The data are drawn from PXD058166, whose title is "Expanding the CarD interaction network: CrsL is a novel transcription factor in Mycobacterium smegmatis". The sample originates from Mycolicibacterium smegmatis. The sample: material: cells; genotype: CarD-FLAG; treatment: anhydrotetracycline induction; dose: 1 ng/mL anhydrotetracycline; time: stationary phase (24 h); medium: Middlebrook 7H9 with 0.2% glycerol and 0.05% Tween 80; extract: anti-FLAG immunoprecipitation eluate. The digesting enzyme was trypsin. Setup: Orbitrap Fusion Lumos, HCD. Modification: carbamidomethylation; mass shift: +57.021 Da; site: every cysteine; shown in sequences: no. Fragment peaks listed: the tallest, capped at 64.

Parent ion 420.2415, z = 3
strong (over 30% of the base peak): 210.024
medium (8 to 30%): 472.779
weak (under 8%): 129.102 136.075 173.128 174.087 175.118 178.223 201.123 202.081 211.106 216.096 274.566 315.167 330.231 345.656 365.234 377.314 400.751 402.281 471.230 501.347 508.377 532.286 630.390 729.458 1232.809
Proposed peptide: NSLSGAVEVVKR
Conf.: confident, 99%
Precursor error: -1.1 ppm
Backbone bonds with an ion: 8 of 11
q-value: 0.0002
Protein: 2,3,4,5-tetrahydropyridine-2,6-dicarboxylate N-succinyltransferase (dapD, A0R2G5)
Protein's organism: Mycolicibacterium smegmatis
Measured neutral mass: 1257.703 Da
Stretches of unproven order: N1-S2, S4-G5, V10-K11
Assigned peaks: a2 = 174.09 | y1 = 175.12 | b2 = 202.08 | internal SGA = 216.10 | b3 = 315.17 | y6^2 = 365.23 | y7^2 = 400.75 | y3 = 402.28 | y9^2 = 472.78 | y4 = 501.35 | y5 = 630.39 | y6 = 729.46